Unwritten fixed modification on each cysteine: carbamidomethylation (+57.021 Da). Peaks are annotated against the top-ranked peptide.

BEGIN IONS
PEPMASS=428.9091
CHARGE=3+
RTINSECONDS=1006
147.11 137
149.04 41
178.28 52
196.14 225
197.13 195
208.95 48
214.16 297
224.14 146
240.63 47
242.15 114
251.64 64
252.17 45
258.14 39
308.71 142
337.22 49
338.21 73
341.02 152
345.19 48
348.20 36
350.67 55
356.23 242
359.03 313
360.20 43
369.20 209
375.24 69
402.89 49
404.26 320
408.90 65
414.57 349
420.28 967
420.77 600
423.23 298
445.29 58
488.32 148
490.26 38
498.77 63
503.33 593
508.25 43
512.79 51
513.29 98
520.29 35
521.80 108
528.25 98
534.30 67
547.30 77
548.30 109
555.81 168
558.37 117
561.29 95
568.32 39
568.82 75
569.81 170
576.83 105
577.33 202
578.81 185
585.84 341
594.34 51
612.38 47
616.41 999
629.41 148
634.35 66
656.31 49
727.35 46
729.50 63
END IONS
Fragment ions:
mz,ion
147.11,y1
423.23,prec-NH3+++
445.29,y4
490.26,b8-NH3++
498.77,b8++
513.29,y9-NH3++
521.80,y9++
528.25,b4
558.37,y5
561.29,b10-NH3++
569.81,b10++
576.83,y10-H2O++
577.33,y10-NH3++
585.84,y10++
612.38,y6-NH3
629.41,y6
656.31,b5
727.35,b6
Proposed peptides:
  (carb)-AQREQAIRAAK: moderate
Observed mass: 1283.705 Da

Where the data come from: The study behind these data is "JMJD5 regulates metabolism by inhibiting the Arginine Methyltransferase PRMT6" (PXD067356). Species listed for the study: Homo sapiens and Mus musculus. Sample conditions: genotype: JMJD5 wild type. The sample was digested using trypsin. The peptide ions were fragmented by HCD; the mass spectrometer was Orbitrap Fusion Lumos.